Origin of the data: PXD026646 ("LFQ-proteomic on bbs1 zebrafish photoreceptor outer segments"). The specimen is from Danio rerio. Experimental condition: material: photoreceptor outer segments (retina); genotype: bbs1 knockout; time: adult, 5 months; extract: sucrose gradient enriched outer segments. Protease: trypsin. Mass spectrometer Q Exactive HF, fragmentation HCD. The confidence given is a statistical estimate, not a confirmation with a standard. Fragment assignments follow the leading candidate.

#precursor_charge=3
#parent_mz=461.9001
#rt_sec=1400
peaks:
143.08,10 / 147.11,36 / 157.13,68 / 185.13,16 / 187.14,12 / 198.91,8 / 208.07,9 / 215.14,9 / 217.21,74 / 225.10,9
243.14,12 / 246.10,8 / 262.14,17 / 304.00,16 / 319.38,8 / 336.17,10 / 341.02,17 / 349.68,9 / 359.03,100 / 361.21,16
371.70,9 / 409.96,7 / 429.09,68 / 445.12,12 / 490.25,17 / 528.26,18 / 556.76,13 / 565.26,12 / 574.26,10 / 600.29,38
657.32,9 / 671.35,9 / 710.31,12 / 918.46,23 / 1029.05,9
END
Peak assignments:
m/z 147.11: y1 +K
m/z 262.14: y2 +D
m/z 361.21: y3 +V
m/z 490.25: y4 +E
m/z 918.46: y9
m/z 528.26: y10++ +H
m/z 600.29: y12++ +GS
m/z 185.13: b2 +AL
m/z 157.13: a2
ID: ALGSHGNSAVEVDK
Certainty: 0.99
Also possible: n/a
Elemental formula: C57H94N18O22; Monoisotopic mass: 1382.6790 Da; Precursor error: -0.4 ppm; Explained intensity: 34%; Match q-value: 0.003; From protein: V-type proton ATPase subunit G (atp6v1g1, Q6PBR5); Location: 62-75